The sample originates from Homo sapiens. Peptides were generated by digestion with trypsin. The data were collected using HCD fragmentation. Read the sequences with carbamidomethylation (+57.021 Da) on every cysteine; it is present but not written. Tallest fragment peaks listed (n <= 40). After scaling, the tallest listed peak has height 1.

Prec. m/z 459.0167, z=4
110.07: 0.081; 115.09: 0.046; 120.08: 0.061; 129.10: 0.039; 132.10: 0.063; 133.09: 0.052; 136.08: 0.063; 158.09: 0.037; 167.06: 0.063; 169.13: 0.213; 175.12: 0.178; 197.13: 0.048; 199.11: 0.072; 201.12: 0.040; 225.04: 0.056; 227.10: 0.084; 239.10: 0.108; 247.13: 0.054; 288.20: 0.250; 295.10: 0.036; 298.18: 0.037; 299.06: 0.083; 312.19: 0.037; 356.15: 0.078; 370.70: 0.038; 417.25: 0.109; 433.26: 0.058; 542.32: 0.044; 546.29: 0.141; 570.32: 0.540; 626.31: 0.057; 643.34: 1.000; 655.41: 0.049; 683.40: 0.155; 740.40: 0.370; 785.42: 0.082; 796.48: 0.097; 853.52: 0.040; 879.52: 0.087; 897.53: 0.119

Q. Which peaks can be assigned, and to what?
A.
110.07	immonium H
136.08	immonium Y
158.09	y1-NH3+
169.13	int. PV-CO
175.12	y1+
197.13	int. PV
199.11	int. TP
227.10	int. PE
288.20	y2+
298.18	int. TPV
312.19	int. LTP
356.15	int. PEE
370.70	y6++
417.25	y3+
433.26	b3+
542.32	a4+
546.29	y4+
570.32	b4+
643.34	y5+
655.41	a5+
683.40	b5+
740.40	y6+
796.48	b6+
879.52	b7-H2O+
897.53	b7+

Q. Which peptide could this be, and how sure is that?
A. RLYHILTPVPPEELR
Reliability: 99%

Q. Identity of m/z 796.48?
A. That's b6+ at m/z 796.48, in other words the first 6 residues (RLYHIL), charge 1+.

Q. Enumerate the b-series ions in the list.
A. b3, b4, b5, b6 and b7.

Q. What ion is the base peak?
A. The annotation at m/z 643.34 is y5+, which stands for the last 5 residues (PEELR), charge 1+.